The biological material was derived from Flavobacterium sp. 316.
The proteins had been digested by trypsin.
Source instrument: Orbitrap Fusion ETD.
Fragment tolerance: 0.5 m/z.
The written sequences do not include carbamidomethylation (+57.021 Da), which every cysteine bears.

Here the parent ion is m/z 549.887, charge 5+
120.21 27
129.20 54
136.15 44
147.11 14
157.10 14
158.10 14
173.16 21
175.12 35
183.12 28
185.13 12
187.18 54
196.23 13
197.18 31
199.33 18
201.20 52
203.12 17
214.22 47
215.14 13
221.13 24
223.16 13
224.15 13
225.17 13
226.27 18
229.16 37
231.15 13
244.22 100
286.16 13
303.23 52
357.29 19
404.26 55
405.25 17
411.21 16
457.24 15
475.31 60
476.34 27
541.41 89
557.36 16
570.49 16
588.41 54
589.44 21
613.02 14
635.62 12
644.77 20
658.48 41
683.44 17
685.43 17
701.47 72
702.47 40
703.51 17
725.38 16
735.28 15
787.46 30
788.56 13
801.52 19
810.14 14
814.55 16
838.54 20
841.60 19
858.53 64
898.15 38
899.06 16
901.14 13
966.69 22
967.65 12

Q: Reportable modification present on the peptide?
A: None.

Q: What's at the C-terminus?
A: It is arginine (R).

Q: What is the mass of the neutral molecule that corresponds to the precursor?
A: 2744.399 Da; that is (m/z − 1.00728) times 5.

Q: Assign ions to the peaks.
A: 175.12 y1 +R | 303.23 y3 +GA | 404.26 y4 +T | 475.31 y5 +A | 588.41 y6 +I | 701.47 y7 +I | 814.55 y8 +I | 613.02 y12^2+ | 229.16 b2 +LD | 787.46 b7 | 898.15 b16^2+ | 966.69 b17^2+ +H | 157.10 y1-H2O | 158.10 y1-NH3 | 286.16 y3-NH3 | 457.24 y5-H2O | 683.44 y7-H2O | 411.21 b4-H2O | 201.20 a2 | 136.15 immonium Y | 405.25 y4 isotope | 589.44 y6 isotope | 702.47 y7 isotope | 788.56 b7 isotope

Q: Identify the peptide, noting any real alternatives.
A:
- LDVTDKDNKVTEYSADHIIIATGAR	near certain, 99%

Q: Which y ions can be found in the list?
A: y1, y3, y4, y5, y6, y7, y8 and y12.

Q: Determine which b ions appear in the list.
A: b2, b7, b16 and b17.

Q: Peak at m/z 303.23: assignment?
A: At m/z 303.23 the ion is y3, which denotes the last 3 residues (GAR), charge 1+.